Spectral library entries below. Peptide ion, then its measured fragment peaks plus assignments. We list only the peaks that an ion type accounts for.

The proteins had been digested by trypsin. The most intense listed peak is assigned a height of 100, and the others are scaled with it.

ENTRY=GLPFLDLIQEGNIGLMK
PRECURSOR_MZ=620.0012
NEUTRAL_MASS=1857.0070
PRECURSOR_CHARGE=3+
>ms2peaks
86.094 [60.89] = imm(L/I) / 358.209 [18.71] = internal LPF / 415.223 [8.49] = b4 / 448.251 [46.95] = y4 / 473.232 [93.95] = internal PFLD / 561.337 [13.81] = y5
586.320 [100.00] = internal PFLDL / 643.350 [11.29] = b6 / 675.371 [10.61] = y6 / 732.395 [75.05] = y7 / 756.419 [25.61] = b7 / 843.415 [11.67] = y8-H2O
861.443 [98.68] = y8 / 869.500 [9.04] = b8 / 971.495 [30.00] = y9-H2O / 972.466 [39.26] = y9-NH3 / 989.509 [61.91] = y9 / 1102.596 [10.08] = y10
1687.908 [18.57] = y15
Probability: 0.99

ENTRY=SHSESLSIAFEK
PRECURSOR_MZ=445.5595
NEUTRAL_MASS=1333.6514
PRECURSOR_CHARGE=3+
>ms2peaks
110.074 [28.96] = imm(H) / 120.084 [74.12] = imm(F) / 147.116 [31.69] = y1 / 197.105 [22.46] = a2 / 207.087 [17.96] = b2-H2O / 225.100 [100.00] = b2
258.147 [67.09] = y2-H2O / 272.164 [16.74] = internal SIA / 276.156 [22.58] = y2 / 294.126 [26.88] = b3-H2O / 312.130 [32.59] = b3 / 423.227 [14.65] = y3
494.268 [39.31] = y4 / 510.199 [29.17] = b5-H2O / 528.209 [22.46] = b5 / 641.292 [9.97] = b6 / 694.382 [15.53] = y6
Probability: 0.99

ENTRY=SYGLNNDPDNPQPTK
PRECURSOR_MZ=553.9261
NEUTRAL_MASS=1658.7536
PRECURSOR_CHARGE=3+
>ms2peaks
136.077 [24.65] = imm(Y) / 251.105 [32.32] = b2 / 308.129 [34.11] = b3 / 327.204 [20.06] = y3-H2O / 345.216 [100.00] = y3 / 552.238 [12.27] = internal PDNPQ
570.316 [56.45] = y5 / 620.279 [12.27] = y11²⁺ / 684.373 [30.79] = y6 / 799.381 [18.63] = y7 / 896.432 [31.40] = y8
Probability: 0.99

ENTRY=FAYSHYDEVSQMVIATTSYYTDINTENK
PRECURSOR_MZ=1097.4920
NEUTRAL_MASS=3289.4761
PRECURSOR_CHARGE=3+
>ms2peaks
104.050 [11.43] = imm(M) / 347.135 [12.97] = internal SQM / 390.191 [13.02] = y3 / 507.204 [11.48] = b8²⁺ / 587.270 [12.20] = y5-H2O / 588.254 [11.48] = b5-H2O
605.298 [22.86] = y5 / 606.264 [25.53] = b5 / 701.342 [11.48] = y6-NH3 / 718.373 [25.71] = y6 / 729.794 [25.71] = b12²⁺ / 833.388 [27.29] = y7
934.444 [34.29] = y8 / 1013.397 [63.92] = b8 / 1112.465 [100.00] = b9 / 1181.513 [15.82] = b10-H2O / 1199.481 [12.20] = b10 / 1260.580 [34.29] = y10
1309.547 [20.00] = b11-H2O / 1327.565 [31.44] = b11 / 1330.573 [14.28] = y11-NH3 / 1347.598 [42.40] = y11 / 1448.641 [14.33] = y12
Probability: 0.99

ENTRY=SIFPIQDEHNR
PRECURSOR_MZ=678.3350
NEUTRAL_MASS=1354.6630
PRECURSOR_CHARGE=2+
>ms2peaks
110.073 [22.90] = imm(H) / 173.131 [100.00] = a2 / 175.116 [13.65] = y1 / 201.124 [37.55] = b2 / 272.138 [15.47] = y2-NH3 / 289.165 [15.28] = y2
426.219 [17.02] = y3 / 454.224 [8.84] = internal PIQD / 504.754 [8.03] = y8²⁺ / 537.261 [8.03] = y4-H2O / 538.244 [19.47] = y4-NH3 / 555.258 [83.45] = y4
670.279 [47.36] = y5 / 780.351 [12.26] = y6-H2O / 798.362 [38.53] = y6 / 894.397 [8.83] = y7-NH3 / 912.439 [16.86] = b8-H2O / 991.440 [18.47] = y8-NH3
1008.477 [35.16] = y8
Probability: 0.99